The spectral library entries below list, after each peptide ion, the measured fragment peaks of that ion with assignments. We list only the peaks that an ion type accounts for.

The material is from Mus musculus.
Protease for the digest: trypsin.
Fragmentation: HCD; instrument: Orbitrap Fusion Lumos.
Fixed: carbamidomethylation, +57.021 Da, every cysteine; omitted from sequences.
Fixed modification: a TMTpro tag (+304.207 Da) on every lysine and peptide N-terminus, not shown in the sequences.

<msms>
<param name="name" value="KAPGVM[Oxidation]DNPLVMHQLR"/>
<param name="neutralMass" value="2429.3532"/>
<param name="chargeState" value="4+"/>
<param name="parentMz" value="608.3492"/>
<mz>531.353 783.431 719.407 684.363 481.819 404.781 993.569 553.322 896.516 604.871 662.384 497.287 183.149 175.119 416.262 110.071 369.263 211.145 277.165 710.896 766.406 263.071 342.685 377.113 288.203 266.126 392.220 1107.610 767.937 305.215 536.294 516.211 737.522 269.107 397.165 1222.641 496.237 230.077 667.335 448.762 310.213 815.967 808.560 710.400</mz>
<RelativeIntensity>100 88 75 68 52 43 42 35 23 19 19 18 12 12 12 12 9 9 7 7 5 5 5 5 5 5 5 4 4 4 4 4 4 4 4 3 3 3 3 3 3 3 3 3</RelativeIntensity>
<assignment>"b5++" "y6" "b8++" "y5" "b4++" "b2++" "y8" "y4" "y7" "b6++" "b7++" "y8++" "int. PL-CO" "y1" "y3" "Imm-H" "b1++" "int. PL" "y4++" "b8-NH3++" "y6-NH3" "int. M[Oxidation]D" "y5++" "int. M[Oxidation]DN" "y2" "int. HQ" "y6++" "y9" "b9++" "intact tag" "y4-NH3" "int. PGVM[Oxidation]D" "b1" "int. MH" "int. MHQ" "y10" "int. VMHQ" "int. DN" "y5-NH3" "y7++" "int. PLV" "b10-NH3++" "b2" "b8-H2O++"</assignment>
</msms>
Est. probability: 99%